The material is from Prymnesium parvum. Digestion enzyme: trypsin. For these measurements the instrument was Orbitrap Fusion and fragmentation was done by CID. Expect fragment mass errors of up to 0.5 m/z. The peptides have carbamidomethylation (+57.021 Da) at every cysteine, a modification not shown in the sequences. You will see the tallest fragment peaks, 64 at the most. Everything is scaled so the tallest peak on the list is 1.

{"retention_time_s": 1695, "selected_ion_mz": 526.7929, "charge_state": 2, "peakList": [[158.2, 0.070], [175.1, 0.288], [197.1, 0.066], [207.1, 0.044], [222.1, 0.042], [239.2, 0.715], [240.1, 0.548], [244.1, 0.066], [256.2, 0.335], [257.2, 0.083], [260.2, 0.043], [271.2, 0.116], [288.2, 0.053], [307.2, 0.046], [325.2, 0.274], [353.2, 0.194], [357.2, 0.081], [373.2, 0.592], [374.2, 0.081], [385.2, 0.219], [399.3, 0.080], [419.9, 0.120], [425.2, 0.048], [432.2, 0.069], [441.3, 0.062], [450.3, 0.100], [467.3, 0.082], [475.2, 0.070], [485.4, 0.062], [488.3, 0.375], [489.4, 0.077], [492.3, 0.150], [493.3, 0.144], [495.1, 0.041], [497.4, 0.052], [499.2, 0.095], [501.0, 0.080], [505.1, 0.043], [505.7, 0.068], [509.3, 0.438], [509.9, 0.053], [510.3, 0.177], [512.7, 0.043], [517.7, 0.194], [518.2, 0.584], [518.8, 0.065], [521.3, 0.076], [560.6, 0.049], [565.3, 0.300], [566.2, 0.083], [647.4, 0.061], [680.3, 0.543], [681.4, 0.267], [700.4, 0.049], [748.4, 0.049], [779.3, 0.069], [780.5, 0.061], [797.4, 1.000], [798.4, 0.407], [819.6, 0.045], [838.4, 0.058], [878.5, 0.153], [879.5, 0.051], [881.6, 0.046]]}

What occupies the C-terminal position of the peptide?
R, that is, arginine.

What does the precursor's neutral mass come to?
1051.571 Da. Working: subtract the proton mass 1.00728 from the m/z, then multiply by 2.

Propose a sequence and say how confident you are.
VRPPDDVVR
Certainty: 99%
Also possible: -

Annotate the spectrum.
175.1 [y1], 373.2 [y3], 488.3 [y4], 700.4 [y6], 797.4 [y7], 399.3 [y7(2+)], 256.2 [b2], 353.2 [b3], 450.3 [b4], 565.3 [b5], 680.3 [b6], 878.5 [b8], 158.2 [y1-NH3], 239.2 [b2-NH3], 432.2 [b4-H2O], 325.2 [a3], 518.2 [parent-H2O(2+)], 374.2 [y3 iso1], 489.4 [y4 iso1], 566.2 [b5 iso1], 681.4 [b6 iso1], 798.4 [y7 iso1], 879.5 [b8 iso1]

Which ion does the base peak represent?
m/z 797.4 corresponds to y7, i.e. the last 7 residues (PPDDVVR), charge 1+.

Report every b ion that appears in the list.
b2, b3, b4, b5, b6 and b8.